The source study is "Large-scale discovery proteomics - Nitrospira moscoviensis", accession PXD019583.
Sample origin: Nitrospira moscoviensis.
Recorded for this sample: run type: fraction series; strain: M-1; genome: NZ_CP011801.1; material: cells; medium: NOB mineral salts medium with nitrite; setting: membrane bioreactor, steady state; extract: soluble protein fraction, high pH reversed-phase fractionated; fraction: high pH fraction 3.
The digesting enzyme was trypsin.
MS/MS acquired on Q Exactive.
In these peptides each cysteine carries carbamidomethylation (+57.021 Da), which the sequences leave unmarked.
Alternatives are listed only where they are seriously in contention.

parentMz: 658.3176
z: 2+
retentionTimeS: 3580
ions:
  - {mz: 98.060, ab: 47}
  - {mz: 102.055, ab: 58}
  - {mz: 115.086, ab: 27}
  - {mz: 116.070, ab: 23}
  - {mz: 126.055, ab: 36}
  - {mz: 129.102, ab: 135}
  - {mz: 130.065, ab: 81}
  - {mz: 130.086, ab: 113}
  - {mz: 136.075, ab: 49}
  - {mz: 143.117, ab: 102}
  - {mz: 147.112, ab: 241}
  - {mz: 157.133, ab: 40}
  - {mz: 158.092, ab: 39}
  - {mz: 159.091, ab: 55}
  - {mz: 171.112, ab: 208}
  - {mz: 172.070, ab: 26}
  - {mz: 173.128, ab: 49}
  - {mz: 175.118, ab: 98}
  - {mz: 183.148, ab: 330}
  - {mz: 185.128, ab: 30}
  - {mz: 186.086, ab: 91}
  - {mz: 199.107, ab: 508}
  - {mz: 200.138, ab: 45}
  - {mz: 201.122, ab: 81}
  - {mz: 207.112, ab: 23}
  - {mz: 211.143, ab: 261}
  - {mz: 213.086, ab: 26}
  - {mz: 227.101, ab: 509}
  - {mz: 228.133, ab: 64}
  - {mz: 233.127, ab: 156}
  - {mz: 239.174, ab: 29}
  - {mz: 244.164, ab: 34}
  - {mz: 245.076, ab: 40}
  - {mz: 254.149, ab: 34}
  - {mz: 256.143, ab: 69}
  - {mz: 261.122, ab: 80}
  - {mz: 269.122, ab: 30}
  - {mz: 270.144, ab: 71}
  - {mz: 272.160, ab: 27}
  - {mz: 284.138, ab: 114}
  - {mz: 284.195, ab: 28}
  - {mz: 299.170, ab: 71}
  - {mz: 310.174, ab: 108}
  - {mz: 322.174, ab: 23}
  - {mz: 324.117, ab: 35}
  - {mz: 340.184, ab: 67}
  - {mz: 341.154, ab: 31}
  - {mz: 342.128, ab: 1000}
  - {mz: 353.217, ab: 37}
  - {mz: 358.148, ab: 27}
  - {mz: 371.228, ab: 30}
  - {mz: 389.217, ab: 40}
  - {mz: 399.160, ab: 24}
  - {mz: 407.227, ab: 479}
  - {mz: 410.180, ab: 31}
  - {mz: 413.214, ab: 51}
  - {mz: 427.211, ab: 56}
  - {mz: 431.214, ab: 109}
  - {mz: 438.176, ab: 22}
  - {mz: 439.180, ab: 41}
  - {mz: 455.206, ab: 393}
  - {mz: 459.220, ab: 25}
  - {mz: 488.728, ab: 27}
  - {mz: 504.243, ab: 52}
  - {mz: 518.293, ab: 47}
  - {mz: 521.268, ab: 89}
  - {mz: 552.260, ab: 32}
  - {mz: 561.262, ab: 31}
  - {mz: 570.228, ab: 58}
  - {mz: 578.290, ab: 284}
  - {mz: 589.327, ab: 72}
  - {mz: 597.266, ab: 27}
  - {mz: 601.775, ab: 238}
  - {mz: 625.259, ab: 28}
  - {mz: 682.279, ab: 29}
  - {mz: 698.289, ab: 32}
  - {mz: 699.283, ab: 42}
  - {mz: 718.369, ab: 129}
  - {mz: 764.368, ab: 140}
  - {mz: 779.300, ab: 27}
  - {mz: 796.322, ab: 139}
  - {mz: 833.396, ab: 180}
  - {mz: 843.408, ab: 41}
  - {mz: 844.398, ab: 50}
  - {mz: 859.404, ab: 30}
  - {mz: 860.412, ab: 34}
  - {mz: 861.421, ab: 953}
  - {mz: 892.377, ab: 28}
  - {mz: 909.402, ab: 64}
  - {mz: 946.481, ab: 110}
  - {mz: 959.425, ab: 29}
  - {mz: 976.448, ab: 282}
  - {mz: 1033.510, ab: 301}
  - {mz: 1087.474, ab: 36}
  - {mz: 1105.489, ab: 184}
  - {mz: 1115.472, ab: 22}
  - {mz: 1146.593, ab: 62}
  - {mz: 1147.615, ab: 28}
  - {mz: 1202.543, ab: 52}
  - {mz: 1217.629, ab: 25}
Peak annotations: [(147.112, "y1"), (310.174, "y2"), (407.227, "y3"), (521.268, "y4"), (578.290, "y5"), (764.368, "y6"), (861.421, "y7"), (431.214, "y7++"), (976.448, "y8"), (488.728, "y8++"), (1105.489, "y9"), (1202.543, "y10"), (601.775, "y10++"), (211.143, "b2"), (340.184, "b3"), (552.260, "b5"), (909.402, "b8"), (129.102, "y1-H2O"), (130.086, "y1-NH3"), (389.217, "y3-H2O"), (504.243, "y4-NH3"), (561.262, "y5-NH3"), (844.398, "y7-NH3"), (959.425, "y8-NH3"), (1087.474, "y9-H2O"), (322.174, "b3-H2O"), (892.377, "b8-NH3"), (183.148, "a2"), (172.070, "int(GN)"), (199.107, "int(PE-CO)"), (213.086, "int(DP)"), (227.101, "int(PE)"), (233.127, "int(PY-CO)"), (245.076, "int(ED)"), (256.143, "int(PW-CO)"), (261.122, "int(PY)"), (269.122, "int(GNP)"), (284.138, "int(PW)"), (324.117, "int(PED-H2O)"), (342.128, "int(PED)"), (358.148, "int(WGN)"), (439.180, "int(PEDP)"), (625.259, "int(PEDPW)"), (682.279, "int(PEDPWG)"), (102.055, "imm. E"), (136.075, "imm. Y"), (159.091, "imm. W")]
Best match: LPEDPWGNPYK
Probability: 0.99
Close rivals: none close
Monoisotopic mass: 1314.6245 Da
Matched intensity: 68%
Bond coverage: 10 of 10
Protein match: Type II secretion system core protein G (gspG, A0A0K2GCE2)
Location: 130-140
Taxon: Nitrospira moscoviensis
Residues whose order the peaks leave open: none